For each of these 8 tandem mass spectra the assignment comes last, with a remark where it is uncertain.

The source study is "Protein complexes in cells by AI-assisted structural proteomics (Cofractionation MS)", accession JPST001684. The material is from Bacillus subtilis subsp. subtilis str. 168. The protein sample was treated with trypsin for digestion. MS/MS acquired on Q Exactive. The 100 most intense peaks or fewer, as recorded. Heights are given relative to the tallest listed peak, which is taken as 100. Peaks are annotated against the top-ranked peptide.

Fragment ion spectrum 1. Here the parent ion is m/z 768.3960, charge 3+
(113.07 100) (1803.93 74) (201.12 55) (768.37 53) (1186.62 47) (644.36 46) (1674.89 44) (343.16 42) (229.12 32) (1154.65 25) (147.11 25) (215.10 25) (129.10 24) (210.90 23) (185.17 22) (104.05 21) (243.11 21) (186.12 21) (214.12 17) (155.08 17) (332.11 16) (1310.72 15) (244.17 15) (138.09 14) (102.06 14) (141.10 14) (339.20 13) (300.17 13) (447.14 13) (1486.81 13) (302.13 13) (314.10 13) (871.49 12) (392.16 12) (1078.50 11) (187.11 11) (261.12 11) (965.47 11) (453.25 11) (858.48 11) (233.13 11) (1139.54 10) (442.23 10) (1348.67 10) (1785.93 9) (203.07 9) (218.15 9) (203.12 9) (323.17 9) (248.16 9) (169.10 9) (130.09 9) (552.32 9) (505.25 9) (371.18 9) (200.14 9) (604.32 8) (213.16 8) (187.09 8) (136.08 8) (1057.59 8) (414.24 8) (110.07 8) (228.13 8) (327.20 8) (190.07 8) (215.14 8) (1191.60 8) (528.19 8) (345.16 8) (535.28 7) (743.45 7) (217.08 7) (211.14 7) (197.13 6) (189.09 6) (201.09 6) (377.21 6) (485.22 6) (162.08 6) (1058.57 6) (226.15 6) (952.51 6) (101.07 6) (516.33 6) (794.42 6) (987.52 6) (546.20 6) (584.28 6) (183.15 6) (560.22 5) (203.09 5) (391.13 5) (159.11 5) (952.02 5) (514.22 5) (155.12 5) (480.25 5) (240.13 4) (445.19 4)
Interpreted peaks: 147.11 y_1 +K | 516.33 y_4 +NVR | 743.45 y_7 +GAV | 858.48 y_8 +N(deam) | 987.52 y_9 +E | 1058.57 y_10 +A | 211.14 b_2 +IP | 505.25 b_4 +YM | 129.10 y_1-H2O | 130.09 y_1-NH3 | 183.15 a_2 | 101.07 immonium Q | 102.06 immonium E | 104.05 immonium M | 136.08 immonium Y
Possible identities:
1) IPYMLVVGDQEAEN(deam)GAVNVRK	0.90

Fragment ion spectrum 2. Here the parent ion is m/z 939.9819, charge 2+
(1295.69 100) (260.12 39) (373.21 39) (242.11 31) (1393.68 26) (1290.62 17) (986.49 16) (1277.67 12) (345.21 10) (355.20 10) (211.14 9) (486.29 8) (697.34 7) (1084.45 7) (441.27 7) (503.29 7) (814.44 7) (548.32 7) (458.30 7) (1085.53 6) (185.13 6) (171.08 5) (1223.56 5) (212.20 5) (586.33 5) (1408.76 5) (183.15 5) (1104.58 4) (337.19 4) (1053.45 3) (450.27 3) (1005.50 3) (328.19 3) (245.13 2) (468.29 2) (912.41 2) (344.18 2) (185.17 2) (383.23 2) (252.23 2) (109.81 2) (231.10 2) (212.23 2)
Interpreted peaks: 503.29 y_4 | 912.41 y_7 +IDT(ph) | 1393.68 y_12 | 697.34 y_12(2+) | 260.12 b_3 +STA | 373.21 b_4 +L | 486.29 b_5 +L | 586.33 y_5-H3PO4 | 814.44 y_7-H3PO4 | 986.49 y_9-H3PO4 | 1295.69 y_12-H3PO4 | 171.08 b_2-H2O | 242.11 b_3-H2O | 355.20 b_4-H2O | 468.29 b_5-H2O | 345.21 a_4 | 458.30 a_5 | 183.15 int(LP-CO) | 185.13 int(AL) | 211.14 int(LP)
Possible identities:
1) STALLPLVGDIDT(ph)ERAK	0.85

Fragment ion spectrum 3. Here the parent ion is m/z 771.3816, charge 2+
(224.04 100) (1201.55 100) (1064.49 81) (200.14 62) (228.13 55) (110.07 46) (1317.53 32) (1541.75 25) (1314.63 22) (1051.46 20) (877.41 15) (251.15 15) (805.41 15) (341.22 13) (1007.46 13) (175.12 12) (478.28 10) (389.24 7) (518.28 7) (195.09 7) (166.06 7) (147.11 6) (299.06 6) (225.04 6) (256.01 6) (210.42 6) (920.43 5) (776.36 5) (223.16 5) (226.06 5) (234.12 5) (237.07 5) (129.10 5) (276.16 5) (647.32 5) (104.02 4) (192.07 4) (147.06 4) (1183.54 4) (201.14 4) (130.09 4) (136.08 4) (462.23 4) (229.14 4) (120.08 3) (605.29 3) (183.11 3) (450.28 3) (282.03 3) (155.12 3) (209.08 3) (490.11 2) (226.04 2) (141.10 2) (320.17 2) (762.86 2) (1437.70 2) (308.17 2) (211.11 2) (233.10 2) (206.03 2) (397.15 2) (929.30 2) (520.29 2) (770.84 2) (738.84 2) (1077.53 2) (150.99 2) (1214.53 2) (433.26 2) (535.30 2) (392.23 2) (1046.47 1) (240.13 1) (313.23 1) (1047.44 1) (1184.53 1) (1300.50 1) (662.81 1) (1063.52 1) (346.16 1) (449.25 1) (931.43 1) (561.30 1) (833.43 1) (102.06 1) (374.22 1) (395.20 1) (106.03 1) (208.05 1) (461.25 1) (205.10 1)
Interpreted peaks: 175.12 y_1 +R | 462.23 y_4 +SAE | 605.29 y_5 +E(me) | 805.41 y_7 +SL | 920.43 y_8 +D | 1007.46 y_9 +S | 1064.49 y_10 +G | 1201.55 y_11 +H | 1314.63 y_12 +I | 228.13 b_2 +NI | 341.22 b_3 +I | 478.28 b_4 +H | 535.30 b_5 +G | 1046.47 y_10-H2O | 1183.54 y_11-H2O | 211.11 b_2-NH3 | 461.25 b_4-NH3 | 1063.52 b_10-NH3 | 200.14 a_2 | 313.23 a_3 | 450.28 a_4 | 762.86 p-NH3(2+) | 1541.75 p | 195.09 int(HG) | 223.16 int(IH-CO) | 251.15 int(IH) | 308.17 int(IHG) | 397.15 int(HGSD) | 102.06 immonium E | 110.07 immonium H | 201.14 a_2 isotope | 229.14 b_2 isotope | 1184.53 y_11-H2O isotope
Possible identities:
1) NIIHGSDSLE(me)SAER	0.85

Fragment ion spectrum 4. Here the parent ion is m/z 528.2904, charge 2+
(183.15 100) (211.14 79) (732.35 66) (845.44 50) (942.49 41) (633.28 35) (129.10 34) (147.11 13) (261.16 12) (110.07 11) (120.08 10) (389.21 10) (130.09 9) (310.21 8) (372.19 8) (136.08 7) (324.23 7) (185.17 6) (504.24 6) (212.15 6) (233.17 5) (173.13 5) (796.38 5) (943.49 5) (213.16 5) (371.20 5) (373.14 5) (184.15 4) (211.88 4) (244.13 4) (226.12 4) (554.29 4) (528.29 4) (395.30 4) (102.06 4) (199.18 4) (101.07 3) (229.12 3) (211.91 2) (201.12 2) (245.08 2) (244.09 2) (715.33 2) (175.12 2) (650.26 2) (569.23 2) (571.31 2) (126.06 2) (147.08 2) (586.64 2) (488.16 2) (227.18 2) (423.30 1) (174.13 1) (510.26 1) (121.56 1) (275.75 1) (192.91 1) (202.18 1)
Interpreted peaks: none made
Possible identities: not identified

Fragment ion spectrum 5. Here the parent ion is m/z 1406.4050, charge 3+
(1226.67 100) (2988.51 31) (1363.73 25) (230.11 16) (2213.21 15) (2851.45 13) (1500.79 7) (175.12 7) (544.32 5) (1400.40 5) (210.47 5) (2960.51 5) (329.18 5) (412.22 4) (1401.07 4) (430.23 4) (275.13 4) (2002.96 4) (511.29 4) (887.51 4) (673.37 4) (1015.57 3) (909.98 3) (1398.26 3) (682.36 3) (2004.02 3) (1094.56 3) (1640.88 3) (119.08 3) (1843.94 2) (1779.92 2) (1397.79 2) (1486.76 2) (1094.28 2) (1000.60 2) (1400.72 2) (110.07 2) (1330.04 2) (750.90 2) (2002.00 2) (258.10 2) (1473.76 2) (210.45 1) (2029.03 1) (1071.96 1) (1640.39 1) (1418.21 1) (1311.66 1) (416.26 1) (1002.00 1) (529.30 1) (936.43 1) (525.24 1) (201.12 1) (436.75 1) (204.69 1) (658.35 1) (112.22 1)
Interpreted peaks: 175.12 y_1 +R | 416.26 y_3 +IQ | 544.32 y_4 +Q | 673.37 y_5 +E | 887.51 y_7 +TL | 1000.60 y_8 +I | 1226.67 y_10 +PE | 1363.73 y_11 +H | 682.36 y_11(2+) | 1500.79 y_12 +H | 750.90 y_12(2+) | 2213.21 y_19 | 1640.39 y_28(2+) | 1843.94 y_31(2+) +EYD | 230.11 b_2 +TQ | 329.18 b_3 +V | 430.23 b_4 +T | 529.30 b_5 +V | 658.35 b_6 +E | 936.43 b_8 +YD | 2002.96 b_17 | 1002.00 b_17(2+) | 412.22 b_4-H2O | 511.29 b_5-H2O | 1418.21 b_25-NH3(2+) | 1486.76 b_26-NH3(2+) | 201.12 int(VT) | 275.13 int(HH) | 110.07 immonium H
Possible identities:
1) TQVTVEYDEN(deam)NKPVRIDAIVISTQHHPEITLEQIQR via the M+2 peak	0.40
2) TQVTVEYDENN(deam)KPVRIDAIVISTQHHPEITLEQIQR via the M+2 peak	0.40
3) TQVTVEYDENNKPVRIDAIVISTQHHPEITLEQIQR via the M+3 peak	0.05
Either deamidation, or the instrument picked a heavier isotope.

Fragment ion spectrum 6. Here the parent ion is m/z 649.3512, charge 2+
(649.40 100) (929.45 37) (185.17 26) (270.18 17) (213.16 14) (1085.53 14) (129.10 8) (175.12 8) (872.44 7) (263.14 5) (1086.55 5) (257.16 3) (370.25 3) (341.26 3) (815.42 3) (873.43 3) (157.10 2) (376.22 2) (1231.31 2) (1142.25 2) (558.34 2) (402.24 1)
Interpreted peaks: none made
Possible identities: unknown

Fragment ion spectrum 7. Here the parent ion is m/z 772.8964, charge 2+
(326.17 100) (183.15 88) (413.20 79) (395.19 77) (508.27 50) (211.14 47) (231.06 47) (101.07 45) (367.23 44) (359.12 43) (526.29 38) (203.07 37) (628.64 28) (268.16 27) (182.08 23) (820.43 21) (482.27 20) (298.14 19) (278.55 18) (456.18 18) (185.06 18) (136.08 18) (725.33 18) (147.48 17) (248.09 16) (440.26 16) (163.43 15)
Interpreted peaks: 182.08 y_1 +Y | 820.43 y_7 | 231.06 b_2 +DD | 359.12 b_3 +Q | 456.18 b_4 +P | 725.33 b_7 +IGV | 203.07 a_2 | 268.16 int(PIG) | 326.17 int(PID) | 367.23 int(PIGV) | 413.20 int(PIDS) | 526.29 int(PIDSI) | 101.07 immonium Q | 136.08 immonium Y
Possible identities:
1) DDQPIGVIPIDSIY	0.60

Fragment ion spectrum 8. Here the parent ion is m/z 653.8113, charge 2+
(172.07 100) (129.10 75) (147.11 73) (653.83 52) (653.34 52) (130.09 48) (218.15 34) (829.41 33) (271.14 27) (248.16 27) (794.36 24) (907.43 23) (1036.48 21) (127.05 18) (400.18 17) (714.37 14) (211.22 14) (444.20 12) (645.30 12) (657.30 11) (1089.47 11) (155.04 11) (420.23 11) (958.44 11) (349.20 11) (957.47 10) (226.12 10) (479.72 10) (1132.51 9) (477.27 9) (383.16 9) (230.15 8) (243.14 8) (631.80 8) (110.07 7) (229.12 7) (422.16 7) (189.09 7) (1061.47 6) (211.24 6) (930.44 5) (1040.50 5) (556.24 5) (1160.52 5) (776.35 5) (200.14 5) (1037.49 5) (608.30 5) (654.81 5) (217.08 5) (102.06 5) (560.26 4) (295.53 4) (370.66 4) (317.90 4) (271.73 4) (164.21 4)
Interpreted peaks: none made
Possible identities: not identified